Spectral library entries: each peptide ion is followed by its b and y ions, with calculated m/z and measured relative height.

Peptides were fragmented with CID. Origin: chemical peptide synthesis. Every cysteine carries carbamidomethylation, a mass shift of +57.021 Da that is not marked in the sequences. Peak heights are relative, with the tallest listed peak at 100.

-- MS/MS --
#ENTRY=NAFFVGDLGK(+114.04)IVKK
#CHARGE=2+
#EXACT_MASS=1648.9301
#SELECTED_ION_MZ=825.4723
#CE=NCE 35
#m/z (Th),Abund,assignment
275.2078,4,y2
333.1557,36,b3
374.2762,7,y3
450.3055,11,y7^2
480.2242,17,b4
487.3603,10,y4
507.8189,4,y8^2
536.3297,4,y9^2
579.2925,13,b5
582.2958,2,b10^2
585.8639,8,y10^2
636.3140,2,b6
638.8379,3,b11^2
659.3981,33,y11^2
688.3721,2,b12^2
729.4981,11,y5
732.9323,61,y12^2
751.3409,16,b7
752.4196,5,b13^2
768.4509,24,y13^2
786.5196,33,y6
864.4250,7,b8
899.6036,49,y7
921.4465,3,b9
1014.6306,16,y8
1071.6521,100,y9
1163.5844,6,b10
1170.7205,46,y10
1276.6685,10,b11
1317.7889,31,y11
1375.7368,19,b12
1464.8573,4,y12
1503.8318,3,b13

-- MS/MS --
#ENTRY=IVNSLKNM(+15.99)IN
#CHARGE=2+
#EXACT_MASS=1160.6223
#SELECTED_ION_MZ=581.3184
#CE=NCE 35
#m/z (Th),Abund,assignment
213.1598,20,b2
246.1448,9,y2
327.2027,12,b3
328.2105,3,b6^2
385.2320,1,b7^2
393.1802,3,y3
414.2347,10,b4
418.2207,13,y7^2
458.7497,54,b8^2
475.2422,76,y8^2
507.2232,22,y4
515.2917,100,b9^2
524.7764,82,y9^2
527.3188,58,b5
635.3181,55,y5
655.4138,6,b6
748.4022,18,y6
769.4567,4,b7
835.4342,20,y7
916.4921,29,b8
949.4772,42,y8
1029.5762,42,b9
1048.5455,2,y9

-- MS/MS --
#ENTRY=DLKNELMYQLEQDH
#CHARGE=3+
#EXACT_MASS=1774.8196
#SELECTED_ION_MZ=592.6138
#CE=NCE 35
#m/z (Th),Abund,assignment
229.1183,6,b2
264.6061,2,y4^2
271.1037,7,y2
300.6530,2,b5^2
321.1481,11,y5^2
357.2133,12,b3
385.1774,13,y6^2
399.1623,23,y3
422.7153,9,b7^2
466.7090,84,y7^2
471.2562,6,b4
504.2469,59,b8^2
528.2049,100,y4
532.2293,32,y8^2
568.2762,80,b9^2
600.2988,17,b5
624.8183,67,b10^2
641.2889,98,y5
653.2926,4,y10^2
689.3396,42,b11^2
710.3141,8,y11^2
713.3828,44,b6
753.3689,24,b12^2
769.3475,41,y6
774.3616,28,y12^2
810.8823,51,b13^2
830.9036,3,y13^2
844.4233,73,b7
932.4108,30,y7
1007.4866,15,b8
1063.4513,5,y8
1135.5452,11,b9

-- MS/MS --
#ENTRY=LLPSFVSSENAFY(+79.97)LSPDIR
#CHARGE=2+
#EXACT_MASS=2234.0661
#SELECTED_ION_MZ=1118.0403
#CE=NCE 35
#m/z (Th),Abund,assignment
403.2299,3,y3
500.2827,20,y4
587.3148,22,y5
657.3970,6,b6
700.3988,12,y6
744.4291,2,b7
789.8454,1,y13^2
831.4611,2,b8
839.3796,2,y14^2
912.9138,2,y15^2
943.4285,21,y7
956.4299,2,y16^2
960.5037,6,b9
1004.9562,100,y17^2
1061.4983,3,y18^2
1074.5466,6,b10
1090.4969,18,y8
1145.5837,4,b11
1161.5341,8,y9
1275.5769,14,y10
1292.6521,10,b12
1404.6195,5,y11
1491.6516,12,y12
1535.6818,9,b13
1578.6836,26,y13
1648.7659,16,b14
1677.7520,6,y14
1735.7979,13,b15
1824.8204,1,y15
1947.8776,4,b17

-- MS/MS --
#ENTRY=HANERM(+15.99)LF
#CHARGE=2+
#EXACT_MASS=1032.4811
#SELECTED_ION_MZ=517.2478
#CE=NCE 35
#m/z (Th),Abund,assignment
166.0863,5,y1
209.1033,49,b2
279.1703,2,y2
304.6486,15,b5^2
323.1462,4,b3
378.1663,20,b6^2
426.2057,7,y3
434.7083,100,b7^2
448.7184,1,y7^2
452.1888,13,b4
582.3068,11,y4
608.2899,5,b5
711.3494,12,y5
755.3253,2,b6
825.3923,75,y6
868.4094,2,b7
896.4294,38,y7

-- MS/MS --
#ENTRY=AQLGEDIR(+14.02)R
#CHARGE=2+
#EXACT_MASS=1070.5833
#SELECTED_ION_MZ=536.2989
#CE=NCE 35
#m/z (Th),Abund,assignment
175.1190,23,y1
200.1030,41,b2
287.1770,12,y4^2
313.1870,17,b3
345.2357,4,y2
351.6983,2,y5^2
370.2085,3,b4
380.2090,19,y6^2
436.7511,53,y7^2
458.3198,100,y3
499.2511,11,b5
500.7803,14,y8^2
573.3467,22,y4
614.2780,32,b6
702.3893,4,y5
727.3621,3,b7
759.4108,16,y6
872.4948,13,y7
897.4789,40,b8

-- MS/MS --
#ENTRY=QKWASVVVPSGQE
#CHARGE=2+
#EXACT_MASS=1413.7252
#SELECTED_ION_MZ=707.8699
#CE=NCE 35
#m/z (Th),Abund,assignment
333.1405,1,y3
400.2267,1,b7^2
420.1725,1,y4
498.2873,2,b9^2
514.2772,2,b4
517.2253,100,y5
541.8033,1,b10^2
570.3140,1,b11^2
601.3093,2,b5
616.2937,33,y6
634.3433,12,b12^2
643.8406,3,y12^2
700.3777,2,b6
715.3621,1,y7
799.4461,13,b7
814.4305,2,y8
898.5145,50,b8
901.4625,4,y9
1139.6207,2,b11
1158.5790,5,y11
1267.6793,4,b12

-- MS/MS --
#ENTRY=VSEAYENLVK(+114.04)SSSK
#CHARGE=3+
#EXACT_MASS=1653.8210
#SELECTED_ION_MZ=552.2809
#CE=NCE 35
#m/z (Th),Abund,assignment
187.1077,9,b2
234.1448,1,y2
316.1503,1,b3
321.1768,3,y3
325.6770,5,y5^2
375.2112,8,y6^2
387.1874,3,b4
408.2089,14,y4
431.7533,6,y7^2
488.7747,5,y8^2
624.3170,2,b10^2
634.8277,18,y10^2
650.3468,27,y5
670.3463,26,y11^2
679.2933,1,b6
734.8676,75,y12^2
749.4152,14,y6
754.8650,1,b13^2
778.3835,100,y13^2
793.3363,6,b7
862.4993,1,y7
906.4203,6,b8
976.5422,1,y8
1005.4888,1,b9

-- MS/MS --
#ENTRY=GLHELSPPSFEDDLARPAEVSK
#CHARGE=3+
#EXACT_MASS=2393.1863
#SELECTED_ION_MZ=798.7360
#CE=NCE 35
#m/z (Th),Abund,assignment
267.1501,1,y5^2
308.1717,5,b3
333.2133,1,y3
437.2143,10,b4
485.7876,3,y9^2
543.3011,3,y10^2
550.2984,15,b5
600.8146,2,y11^2
630.3457,3,y6
637.3304,20,b6
782.3861,2,y14^2
831.4359,6,b8
879.4388,100,y16^2
882.9312,2,b16^2
922.9549,75,y17^2
970.5680,5,y9
979.4969,41,y18^2
1031.4974,5,b19^2
1044.0182,28,y19^2
1081.0316,3,b20^2
1085.5950,2,y10
1124.5476,2,b21^2

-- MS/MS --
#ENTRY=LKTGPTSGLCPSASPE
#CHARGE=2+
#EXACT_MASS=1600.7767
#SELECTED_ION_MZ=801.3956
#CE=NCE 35
#m/z (Th),Abund,assignment
242.1863,1,b2
245.1132,24,y2
332.1452,13,y3
343.2340,5,b3
587.2672,36,y6
598.3559,4,b6
635.8267,1,b13^2
679.3427,10,b14^2
685.3879,6,b7
727.8690,3,b15^2
742.4094,3,b8
747.2978,18,y7
855.4935,24,b9
917.4033,5,y9
1004.4354,4,y10
1015.5241,49,b10
1112.5769,2,b11
1199.6089,7,b12
1202.5358,3,y12
1259.5573,2,y13
1270.6460,36,b13
1357.6780,100,b14
1360.6050,12,y14

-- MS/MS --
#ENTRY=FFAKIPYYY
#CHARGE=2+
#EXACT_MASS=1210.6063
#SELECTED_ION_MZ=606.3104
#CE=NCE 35
#m/z (Th),Abund,assignment
182.0812,22,y1
295.1441,33,b2
345.1445,43,y2
366.1812,12,b3
423.7234,27,y6^2
434.2418,1,b7^2
459.2420,12,y7^2
494.2762,24,b4
508.2078,6,y3
515.7735,100,b8^2
532.7762,2,y8^2
704.4130,4,b6
718.3447,14,y5
846.4396,15,y6
867.4763,47,b7
917.4767,88,y7
1030.5397,89,b8
1064.5452,2,y8

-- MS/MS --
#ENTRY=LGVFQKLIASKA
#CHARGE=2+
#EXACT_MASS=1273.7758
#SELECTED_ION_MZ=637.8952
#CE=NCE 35
#m/z (Th),Abund,assignment
218.1499,9,y2
270.1812,16,b3
301.6972,2,y6^2
305.1819,20,y3
337.2052,2,b6^2
365.7447,7,y7^2
376.2191,41,y4
393.7473,2,b7^2
417.2496,10,b4
429.7740,5,y8^2
450.2893,8,b8^2
485.8078,8,b9^2
489.3031,24,y5
503.3082,57,y9^2
529.3239,13,b10^2
545.3082,27,b5
552.8424,52,y10^2
581.3531,51,y11^2
593.3713,61,b11^2
602.3872,84,y6
673.4032,16,b6
730.4822,36,y7
786.4872,40,b7
858.5407,36,y8
899.5713,100,b8
970.6084,73,b9
1005.6091,35,y9
1057.6405,66,b10
1104.6776,3,y10
1161.6990,2,y11

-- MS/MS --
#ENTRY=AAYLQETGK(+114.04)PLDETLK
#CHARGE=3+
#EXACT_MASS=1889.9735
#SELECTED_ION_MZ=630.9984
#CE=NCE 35
#m/z (Th),Abund,assignment
306.1448,12,b3
361.2445,1,y3
408.2291,58,y7^2
419.2289,9,b4
490.2871,3,y4
529.2980,21,y8^2
538.7722,27,b9^2
547.2875,6,b5
557.8088,13,y9^2
587.2986,3,b10^2
605.3141,8,y5
608.3326,14,y10^2
672.8539,13,y11^2
676.3301,6,b6
701.3541,1,b12^2
718.3981,4,y6
736.8832,21,y12^2
765.8754,3,b13^2
777.3777,5,b7
793.4252,13,y13^2
815.4509,68,y7
816.3992,31,b14^2
834.3992,2,b8
872.9412,1,b15^2
874.9569,100,y14^2
910.4755,4,y15^2
1076.5371,13,b9